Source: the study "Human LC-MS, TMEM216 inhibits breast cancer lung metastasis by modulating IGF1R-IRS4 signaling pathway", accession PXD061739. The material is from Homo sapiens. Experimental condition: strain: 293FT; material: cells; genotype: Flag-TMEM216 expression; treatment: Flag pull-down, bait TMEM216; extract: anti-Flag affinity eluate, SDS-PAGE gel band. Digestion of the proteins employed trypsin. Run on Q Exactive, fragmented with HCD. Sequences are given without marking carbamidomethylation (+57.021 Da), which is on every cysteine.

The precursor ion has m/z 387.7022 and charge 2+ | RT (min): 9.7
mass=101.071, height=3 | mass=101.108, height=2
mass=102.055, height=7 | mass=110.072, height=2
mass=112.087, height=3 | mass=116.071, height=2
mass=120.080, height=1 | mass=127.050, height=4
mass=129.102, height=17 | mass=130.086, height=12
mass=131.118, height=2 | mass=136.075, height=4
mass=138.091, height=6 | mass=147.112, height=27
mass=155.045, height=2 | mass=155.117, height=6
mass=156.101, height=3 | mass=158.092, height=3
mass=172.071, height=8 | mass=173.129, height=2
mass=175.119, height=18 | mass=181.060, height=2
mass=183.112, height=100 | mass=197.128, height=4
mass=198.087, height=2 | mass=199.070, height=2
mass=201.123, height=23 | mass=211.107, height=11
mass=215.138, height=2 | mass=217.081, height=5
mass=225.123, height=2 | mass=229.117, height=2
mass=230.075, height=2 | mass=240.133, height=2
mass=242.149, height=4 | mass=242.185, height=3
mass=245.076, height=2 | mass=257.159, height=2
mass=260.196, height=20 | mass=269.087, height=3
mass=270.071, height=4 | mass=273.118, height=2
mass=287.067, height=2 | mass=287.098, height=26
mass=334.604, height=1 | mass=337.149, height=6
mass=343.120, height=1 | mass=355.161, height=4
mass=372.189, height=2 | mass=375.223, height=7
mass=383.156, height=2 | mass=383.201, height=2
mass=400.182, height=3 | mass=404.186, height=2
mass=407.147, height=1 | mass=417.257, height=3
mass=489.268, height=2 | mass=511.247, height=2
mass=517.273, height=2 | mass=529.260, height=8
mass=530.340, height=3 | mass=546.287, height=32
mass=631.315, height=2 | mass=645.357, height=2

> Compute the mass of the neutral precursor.
773.390 Da, i.e. (m/z − 1.00728) × 2.

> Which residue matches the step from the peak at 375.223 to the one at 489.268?
The gap is 114.045, which matches asparagine (N), residue mass 114.043.

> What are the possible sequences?
1. EVGNDLK: 0.99

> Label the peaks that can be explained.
{"y1": 147.112, "y2": 260.196, "y3": 375.223, "y4": 489.268, "y5": 546.287, "y6": 645.357, "b2": 229.117, "b4": 400.182, "y1-H2O": 129.102, "y1-NH3": 130.086, "y2-H2O": 242.185, "y5-NH3": 529.260, "b2-H2O": 211.107, "b4-NH3": 383.156, "a1": 102.055, "a2": 201.123, "a4": 372.189, "int. GND": 287.098, "Imm-K": 101.108}

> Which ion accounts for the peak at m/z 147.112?
The ion at m/z 147.112 is y1, corresponding to the last residue (K), charge 1+.

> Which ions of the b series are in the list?
b2 and b4.

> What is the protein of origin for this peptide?
RAD50-interacting protein 1 (RINT1, Q6NUQ1), residues 63 to 69.

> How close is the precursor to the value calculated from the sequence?
Calculated m/z: 387.7032; error: -2.7 ppm.